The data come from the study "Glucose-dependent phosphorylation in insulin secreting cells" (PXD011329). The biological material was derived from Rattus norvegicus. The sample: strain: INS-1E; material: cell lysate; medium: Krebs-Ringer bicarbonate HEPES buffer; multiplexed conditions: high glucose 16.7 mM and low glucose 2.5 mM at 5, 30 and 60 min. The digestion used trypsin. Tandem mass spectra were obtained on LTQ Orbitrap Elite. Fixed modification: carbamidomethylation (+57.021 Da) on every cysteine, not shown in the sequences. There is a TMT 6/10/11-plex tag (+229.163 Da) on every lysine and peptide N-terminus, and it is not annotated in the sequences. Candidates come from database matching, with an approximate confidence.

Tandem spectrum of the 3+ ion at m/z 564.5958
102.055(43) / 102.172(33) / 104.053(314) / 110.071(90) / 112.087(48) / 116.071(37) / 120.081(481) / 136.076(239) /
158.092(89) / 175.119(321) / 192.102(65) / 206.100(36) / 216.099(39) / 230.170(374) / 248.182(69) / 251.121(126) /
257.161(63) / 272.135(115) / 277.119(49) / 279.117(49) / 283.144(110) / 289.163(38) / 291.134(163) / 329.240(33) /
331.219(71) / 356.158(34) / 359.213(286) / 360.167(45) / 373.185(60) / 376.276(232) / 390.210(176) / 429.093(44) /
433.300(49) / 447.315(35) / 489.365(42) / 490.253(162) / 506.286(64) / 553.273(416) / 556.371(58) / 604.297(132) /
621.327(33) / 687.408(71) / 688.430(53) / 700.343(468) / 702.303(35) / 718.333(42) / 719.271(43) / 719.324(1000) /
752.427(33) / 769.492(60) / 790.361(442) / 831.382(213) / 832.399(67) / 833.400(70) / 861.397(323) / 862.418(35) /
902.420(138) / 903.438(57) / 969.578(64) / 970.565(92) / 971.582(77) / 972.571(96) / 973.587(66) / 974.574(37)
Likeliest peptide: EMNDAAMFYTNR
Estimated confidence: confident
Molecular formula: C69[13C]4H111N18[15N]O23S2 | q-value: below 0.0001 | Protein match: Adenylyl cyclase-associated protein 1 (Cap1, Q08163) | Location: 155-166 | Species: Rattus norvegicus | Precursor neutral mass: 1690.766 Da | Order not shown by the fragments: none
Annotated peaks: E immonium at 102.055; M immonium at 104.053; R-NH3 immonium at 112.087; F immonium at 120.081; Y immonium at 136.076; y(1)-NH3 at 158.092; y(1) at 175.119; int(TN) at 216.099; cleaved tag at 230.170; int(MF-CO) at 251.121; y(2)-NH3 at 272.135; int(MF) at 279.117; y(2) at 289.163; a(1) at 331.219; b(1) at 359.213; y(3)-NH3 at 373.185; y(3) at 390.210; b(2) at 490.253; y(4) at 553.273; b(3) at 604.297; y(5) at 700.343; b(4)-NH3 at 702.303; b(4) at 719.324; b(5) at 790.361; y(6) at 831.382; a(6) at 833.400; b(6) at 861.397; y(7) at 902.420